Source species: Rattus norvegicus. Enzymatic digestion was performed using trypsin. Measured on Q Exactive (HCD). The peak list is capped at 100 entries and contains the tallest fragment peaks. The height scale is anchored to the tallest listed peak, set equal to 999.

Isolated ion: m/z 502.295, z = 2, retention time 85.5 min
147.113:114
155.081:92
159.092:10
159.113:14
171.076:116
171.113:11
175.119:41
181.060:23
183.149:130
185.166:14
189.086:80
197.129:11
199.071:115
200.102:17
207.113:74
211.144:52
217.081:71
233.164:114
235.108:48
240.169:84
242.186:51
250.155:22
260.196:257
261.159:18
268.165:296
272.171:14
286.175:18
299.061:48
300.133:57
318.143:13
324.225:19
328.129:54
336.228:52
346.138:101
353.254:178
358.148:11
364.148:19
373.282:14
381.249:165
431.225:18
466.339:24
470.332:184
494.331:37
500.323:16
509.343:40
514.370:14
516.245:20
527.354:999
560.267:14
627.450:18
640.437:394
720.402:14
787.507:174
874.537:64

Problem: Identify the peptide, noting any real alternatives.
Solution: ESFLGPILK (near certain)

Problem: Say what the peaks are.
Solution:
147.113 → y1
155.081 → int GP
171.113 → int LG
183.149 → int PI-CO
189.086 → a2
199.071 → b2-H2O
207.113 → int SF-CO
211.144 → int PI
217.081 → b2
233.164 → int FL-CO
235.108 → int SF
242.186 → y2-H2O
260.196 → y2
261.159 → int FL
268.165 → int LGP
324.225 → int PIL
346.138 → b3-H2O
364.148 → b3
373.282 → y3
381.249 → int LGPI
470.332 → y4
516.245 → b5-H2O
527.354 → y5
640.437 → y6
787.507 → y7
874.537 → y8

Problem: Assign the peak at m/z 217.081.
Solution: For m/z 217.081, the assignment is b2: the first 2 residues (ES), charge 1+.

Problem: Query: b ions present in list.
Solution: b2 and b3.